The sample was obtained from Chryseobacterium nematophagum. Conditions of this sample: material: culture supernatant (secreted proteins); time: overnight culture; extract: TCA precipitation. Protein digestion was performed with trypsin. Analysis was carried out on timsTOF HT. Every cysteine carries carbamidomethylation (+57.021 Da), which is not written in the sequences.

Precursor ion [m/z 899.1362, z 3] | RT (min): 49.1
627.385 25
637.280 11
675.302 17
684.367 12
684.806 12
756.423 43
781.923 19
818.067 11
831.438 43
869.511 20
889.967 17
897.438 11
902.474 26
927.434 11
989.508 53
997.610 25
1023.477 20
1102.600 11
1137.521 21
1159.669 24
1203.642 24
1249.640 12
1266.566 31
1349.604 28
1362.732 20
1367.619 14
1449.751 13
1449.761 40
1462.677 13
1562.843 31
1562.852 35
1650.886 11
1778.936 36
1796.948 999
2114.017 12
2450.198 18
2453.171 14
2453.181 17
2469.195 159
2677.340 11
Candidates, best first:
1) LIPTASHTDAEINETLSAFEAIHSK (90%)
Mods: none | Chemical formula: C118H187N31O41 | Taxon: Chryseobacterium nematophagum | Neutral mass: 2694.387 Da
Identified fragments: y(6) (684.367); y(7) +F (831.438); y(8) +A (902.474); y(9) +S (989.508); y(10) +L (1102.600); y(11) +T (1203.642); y(23) (2469.195); b(12) (1249.640)